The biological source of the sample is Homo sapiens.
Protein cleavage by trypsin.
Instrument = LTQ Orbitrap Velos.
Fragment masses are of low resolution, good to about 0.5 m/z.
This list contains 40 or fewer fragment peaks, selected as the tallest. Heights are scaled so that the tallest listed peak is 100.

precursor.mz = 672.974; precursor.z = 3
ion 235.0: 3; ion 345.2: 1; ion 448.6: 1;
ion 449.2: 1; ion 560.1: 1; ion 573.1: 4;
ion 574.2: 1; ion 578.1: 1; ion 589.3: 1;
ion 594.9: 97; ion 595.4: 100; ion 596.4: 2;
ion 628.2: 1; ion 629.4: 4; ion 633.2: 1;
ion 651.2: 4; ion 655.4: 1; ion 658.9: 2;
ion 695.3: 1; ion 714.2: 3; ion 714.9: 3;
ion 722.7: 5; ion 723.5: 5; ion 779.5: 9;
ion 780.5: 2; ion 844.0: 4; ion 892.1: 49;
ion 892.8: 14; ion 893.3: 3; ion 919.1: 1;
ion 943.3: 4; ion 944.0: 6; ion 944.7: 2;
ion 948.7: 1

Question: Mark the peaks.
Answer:
b2	235.0
b5	573.1
b5+i	574.2
y10^2	594.9
y16^3	629.4
y11^2	658.9
y12^2	722.7
y13^2	779.5
y15^2	892.1

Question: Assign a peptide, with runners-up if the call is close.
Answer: MCPQLQQYEMHGPEGLR - very high

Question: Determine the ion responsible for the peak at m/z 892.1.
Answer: The ion y15^2 gives the peak at m/z 892.1; it corresponds to the last 15 residues (PQLQQYEMHGPEGLR), charge 2+.

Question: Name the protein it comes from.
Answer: Alpha-2-macroglobulin (A2M, P01023), residues 688 to 704.

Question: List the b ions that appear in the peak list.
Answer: b2 and b5.

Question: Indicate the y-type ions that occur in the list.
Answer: y10, y11, y12, y13, y15 and y16.